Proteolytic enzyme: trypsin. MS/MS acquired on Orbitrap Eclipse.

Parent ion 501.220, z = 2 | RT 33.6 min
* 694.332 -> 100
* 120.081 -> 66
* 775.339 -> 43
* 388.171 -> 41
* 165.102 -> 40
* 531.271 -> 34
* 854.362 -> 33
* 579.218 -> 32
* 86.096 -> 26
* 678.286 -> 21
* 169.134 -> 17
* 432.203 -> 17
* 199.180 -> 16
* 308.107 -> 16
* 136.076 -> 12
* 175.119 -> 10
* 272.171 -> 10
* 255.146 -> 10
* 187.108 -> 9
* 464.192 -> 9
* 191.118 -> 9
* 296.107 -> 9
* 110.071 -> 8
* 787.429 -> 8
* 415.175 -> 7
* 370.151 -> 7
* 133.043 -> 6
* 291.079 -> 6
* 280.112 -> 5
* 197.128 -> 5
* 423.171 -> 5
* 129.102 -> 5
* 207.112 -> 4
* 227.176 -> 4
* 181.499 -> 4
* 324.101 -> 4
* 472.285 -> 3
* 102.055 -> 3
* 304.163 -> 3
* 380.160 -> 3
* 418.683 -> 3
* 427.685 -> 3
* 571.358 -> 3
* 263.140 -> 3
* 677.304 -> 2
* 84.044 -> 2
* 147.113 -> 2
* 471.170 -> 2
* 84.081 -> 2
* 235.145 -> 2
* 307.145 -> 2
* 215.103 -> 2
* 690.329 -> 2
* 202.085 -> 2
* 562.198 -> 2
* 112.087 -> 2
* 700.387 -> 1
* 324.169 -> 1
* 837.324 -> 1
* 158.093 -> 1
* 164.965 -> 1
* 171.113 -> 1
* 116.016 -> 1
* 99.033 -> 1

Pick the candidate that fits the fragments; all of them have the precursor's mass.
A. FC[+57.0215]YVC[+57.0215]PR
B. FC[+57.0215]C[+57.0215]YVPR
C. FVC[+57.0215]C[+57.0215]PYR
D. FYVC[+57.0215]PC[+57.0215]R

Candidate A: FC[+57.0215]YVC[+57.0215]PR.

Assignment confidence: 0.99
Explained peaks:
112.09,R-NH3 immonium
120.08,F immonium
133.04,C(cam) immonium
136.08,Y immonium
158.09,y_1-NH3
175.12,y_1
235.15,YV-CO internal
255.15,y_2-NH3
263.14,YV internal
272.17,y_2
280.11,a_2
296.11,C[+57.0215]Y-CO internal
308.11,b_2
324.10,C[+57.0215]Y internal
415.18,y_3-NH3
423.17,C[+57.0215]YV internal
427.69,y_6^2+
432.20,y_3
471.17,b_3
531.27,y_4
677.30,y_5-NH3
694.33,y_5
854.36,y_6